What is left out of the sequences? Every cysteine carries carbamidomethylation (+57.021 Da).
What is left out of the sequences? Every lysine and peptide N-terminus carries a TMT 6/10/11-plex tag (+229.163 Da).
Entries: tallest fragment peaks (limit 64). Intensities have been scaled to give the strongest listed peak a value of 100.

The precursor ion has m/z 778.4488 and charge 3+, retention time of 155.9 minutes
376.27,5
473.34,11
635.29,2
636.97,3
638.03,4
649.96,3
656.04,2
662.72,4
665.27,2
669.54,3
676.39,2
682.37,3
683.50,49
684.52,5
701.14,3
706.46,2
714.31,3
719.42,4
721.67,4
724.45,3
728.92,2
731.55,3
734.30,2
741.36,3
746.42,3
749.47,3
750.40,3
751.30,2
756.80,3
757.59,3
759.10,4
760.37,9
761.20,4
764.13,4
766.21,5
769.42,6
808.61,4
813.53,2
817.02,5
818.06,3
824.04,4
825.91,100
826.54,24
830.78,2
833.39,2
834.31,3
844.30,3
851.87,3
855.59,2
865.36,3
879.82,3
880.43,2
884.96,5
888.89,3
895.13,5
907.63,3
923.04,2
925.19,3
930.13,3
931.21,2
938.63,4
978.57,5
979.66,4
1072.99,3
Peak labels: y1+ = 376.27, y2+ = 473.34, y4+ = 683.50, b6+ = 978.57, b13++ = 825.91, y4+ iso1 = 684.52
Peptide matches: {"LFEM[Oxidation]VLGPAAYNVPLPK": "90%"}
Elemental formula: C105[13C]8H179N21[15N]2O27S; Calculated monoisotopic mass: 2332.3271 Da; Precursor error: -1.1 ppm; Backbone bonds with an ion: 4 of 16; Protein: MICOS complex subunit MIC60 (IMMT, Q16891); Protein's organism: Homo sapiens

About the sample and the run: The sample is from Homo sapiens. The digest was prepared with trypsin. Mass spectrometer Orbitrap Fusion Lumos, fragmentation CID. Fragment masses are of low resolution, good to about 0.5 m/z.